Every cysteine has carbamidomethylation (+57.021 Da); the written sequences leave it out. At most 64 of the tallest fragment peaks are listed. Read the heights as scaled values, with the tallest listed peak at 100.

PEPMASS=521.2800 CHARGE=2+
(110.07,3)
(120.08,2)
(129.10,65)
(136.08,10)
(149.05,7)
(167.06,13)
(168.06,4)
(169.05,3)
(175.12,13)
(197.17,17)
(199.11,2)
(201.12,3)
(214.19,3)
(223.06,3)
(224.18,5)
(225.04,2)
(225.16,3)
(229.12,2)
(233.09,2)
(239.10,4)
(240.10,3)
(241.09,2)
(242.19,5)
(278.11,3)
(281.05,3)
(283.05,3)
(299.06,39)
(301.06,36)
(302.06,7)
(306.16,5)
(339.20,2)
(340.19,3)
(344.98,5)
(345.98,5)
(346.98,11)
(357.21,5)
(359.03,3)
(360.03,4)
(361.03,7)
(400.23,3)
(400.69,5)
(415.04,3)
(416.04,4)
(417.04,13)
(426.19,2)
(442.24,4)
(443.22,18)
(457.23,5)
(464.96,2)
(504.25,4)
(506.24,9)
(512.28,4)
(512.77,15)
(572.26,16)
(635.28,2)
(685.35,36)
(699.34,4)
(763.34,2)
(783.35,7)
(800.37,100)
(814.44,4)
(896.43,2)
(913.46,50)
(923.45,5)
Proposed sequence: KIDLEHMR
Assignment confidence: 0.99
Other possibilities: none in contention
Modifications: none
Mass error: +1.7 ppm
Cleavages seen: 7 of 7
Protein: Ras-related protein Rab-28 (RAB28, P51157)
Protein positions: 130-137
Fragment assignments: [(110.07, "H immonium"), (175.12, "y_1"), (201.12, "int. ID-CO"), (214.19, "a_2"), (224.18, "b_2-H2O"), (225.16, "b_2-NH3"), (229.12, "int. ID"), (242.19, "b_2"), (306.16, "y_2"), (339.20, "b_3-H2O"), (340.19, "b_3-NH3"), (357.21, "b_3"), (400.69, "y_6^2"), (426.19, "y_3-NH3"), (443.22, "y_3"), (457.23, "y_7^2"), (512.77, "p-NH3^2"), (572.26, "y_4"), (685.35, "y_5"), (783.35, "y_6-NH3"), (800.37, "y_6"), (896.43, "y_7-NH3"), (913.46, "y_7")]

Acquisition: The material is from Homo sapiens. Fragmentation type: HCD.